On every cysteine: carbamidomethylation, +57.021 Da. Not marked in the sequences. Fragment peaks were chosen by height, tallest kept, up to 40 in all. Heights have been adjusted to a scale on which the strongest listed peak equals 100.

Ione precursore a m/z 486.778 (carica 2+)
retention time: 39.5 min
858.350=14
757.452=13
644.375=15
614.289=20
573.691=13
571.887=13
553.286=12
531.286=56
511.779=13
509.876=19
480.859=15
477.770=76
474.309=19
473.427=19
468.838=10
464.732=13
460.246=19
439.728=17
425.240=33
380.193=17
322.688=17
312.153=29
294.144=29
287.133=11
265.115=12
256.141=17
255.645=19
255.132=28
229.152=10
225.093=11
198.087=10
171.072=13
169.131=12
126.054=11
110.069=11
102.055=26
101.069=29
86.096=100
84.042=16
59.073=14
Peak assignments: imm L/I (86.096), a1 (101.069), imm E (102.055), b2-H2O (198.087), b3-NH3 (312.153), y6 2+ (322.688), b4-NH3 (425.240), y4 (460.246), p-H2O 2+ (477.770), y5 (531.286), y6 (644.375), y7 (757.452)
Candidate sequences:
* QSILAGEVR 99%
Monoisotopic mass: 971.5400 Da
Explained intensity: 50%

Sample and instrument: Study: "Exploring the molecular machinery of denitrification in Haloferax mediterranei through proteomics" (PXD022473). The sample was taken from Haloferax mediterranei ATCC 33500. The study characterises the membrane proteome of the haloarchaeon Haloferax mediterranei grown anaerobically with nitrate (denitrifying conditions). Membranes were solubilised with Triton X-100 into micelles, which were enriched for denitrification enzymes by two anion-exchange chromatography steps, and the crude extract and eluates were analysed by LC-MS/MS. The sample: strain: R-4 (ATCC 33500); material: membrane fraction (detergent micelles); genotype: wild type; treatment: anaerobic with 50 mM nitrate (denitrifying); time: 6 days anaerobic incubation; medium: 20% salt water with 0.5% yeast extract; extract: Triton X-100 solubilised membrane proteins; method: reversed-phase peptide LC, positive ESI QTOF, Auto MS/MS. Protease for the digest: trypsin. Frag. method: CID.